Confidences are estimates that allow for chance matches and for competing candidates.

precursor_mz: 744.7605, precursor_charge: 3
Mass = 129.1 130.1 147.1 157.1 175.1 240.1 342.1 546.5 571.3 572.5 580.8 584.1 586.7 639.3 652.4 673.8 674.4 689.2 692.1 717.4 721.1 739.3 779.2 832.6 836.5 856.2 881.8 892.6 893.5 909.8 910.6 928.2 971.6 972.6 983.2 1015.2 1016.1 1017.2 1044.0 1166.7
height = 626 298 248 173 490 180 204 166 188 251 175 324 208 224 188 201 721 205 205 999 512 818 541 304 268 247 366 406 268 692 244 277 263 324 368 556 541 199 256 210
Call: KGKTPPVAVTSPITHTAQSALK
How sure: 90%
Chemical formula: C99H170N28O30; Monoisotopic mass: 2231.2638 Da; Error: -1.8 ppm; Matched intensity: 21%; Cleavages seen: 6 of 21; Protein: Neuron navigator 1 (Nav1, Q8CH77); Precursor neutral mass: 2231.260 Da
Labelled peaks:
129.1	y1-H2O
147.1	y1
546.5	y5
584.1	y11²⁺
639.3	b13²⁺
689.2	b14²⁺
909.8	y18²⁺
1044.0	b21²⁺ or y21-H2O²⁺
1166.7	y11

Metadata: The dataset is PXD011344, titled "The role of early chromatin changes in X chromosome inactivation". Organism: Mus musculus. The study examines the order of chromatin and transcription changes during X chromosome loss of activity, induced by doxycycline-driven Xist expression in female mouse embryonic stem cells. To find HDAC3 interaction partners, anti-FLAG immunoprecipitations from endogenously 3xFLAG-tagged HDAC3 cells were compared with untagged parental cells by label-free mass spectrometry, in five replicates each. Sample details: strain: TX1072 female embryonic stem cell line or derived clone; material: embryonic stem cell nuclear extract; extract: anti-FLAG immunoprecipitation, on-bead digest. The proteins underwent trypsin digestion. Spectra from Orbitrap Fusion, fragmentation method HCD. Fragment masses are of low resolution, good to about 0.5 m/z.